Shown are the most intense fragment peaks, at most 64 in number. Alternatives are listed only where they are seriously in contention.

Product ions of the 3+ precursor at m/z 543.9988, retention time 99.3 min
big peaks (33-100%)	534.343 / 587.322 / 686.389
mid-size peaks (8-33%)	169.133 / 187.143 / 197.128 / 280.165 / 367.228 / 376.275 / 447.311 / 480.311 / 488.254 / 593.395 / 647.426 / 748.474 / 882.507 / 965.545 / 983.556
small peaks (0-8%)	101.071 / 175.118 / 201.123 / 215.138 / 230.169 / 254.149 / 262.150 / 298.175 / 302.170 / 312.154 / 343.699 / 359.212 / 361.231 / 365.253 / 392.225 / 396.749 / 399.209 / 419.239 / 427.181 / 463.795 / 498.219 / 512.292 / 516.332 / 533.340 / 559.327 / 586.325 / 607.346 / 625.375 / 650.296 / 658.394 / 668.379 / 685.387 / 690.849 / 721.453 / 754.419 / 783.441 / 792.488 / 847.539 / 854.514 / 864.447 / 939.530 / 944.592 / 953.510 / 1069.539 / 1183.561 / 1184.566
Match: [+229.1629]-EEVVPVTISAK[+229.1629] - confident, 99%
Calculated mass: 1628.9755 Da | Explained intensity: 80% | Cleavages seen: 10 of 10 | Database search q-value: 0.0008 | Protein: Acetyl-CoA acetyltransferase, mitochondrial (ACAT1, A0ABI7XE45) | Protein positions: 233-243 | Neutral mass: 1628.975 Da | Peptide ends: one end was not made by the enzyme | Residues the ladder does not order: none
Annotation: [(686.389, "b4"), (534.343, "y3"), (587.322, "b3"), (447.311, "y2"), (376.275, "y1"), (748.474, "y5"), (280.165, "internal PVT-H2O"), (965.545, "b7-H2O"), (647.426, "y4"), (169.133, "internal VP-CO"), (882.507, "b6"), (488.254, "b2"), (187.143, "internal TI-CO"), (197.128, "internal VP"), (983.556, "b7"), (298.175, "internal PVT"), (230.169, "cleaved tag"), (658.394, "a4"), (559.327, "a3"), (783.441, "b5"), (847.539, "y6"), (944.592, "y7"), (516.332, "y3-H2O"), (359.212, "b1"), (854.514, "a6"), (201.123, "internal VT"), (215.138, "internal TI"), (302.170, "internal TIS"), (668.379, "b4-H2O"), (463.795, "y7-H2O^2")]

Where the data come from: The sample analysed here came from Felis catus. Sample conditions: material: kidney cortex. Cleavage enzyme: trypsin. Instrument | Orbitrap Fusion Lumos.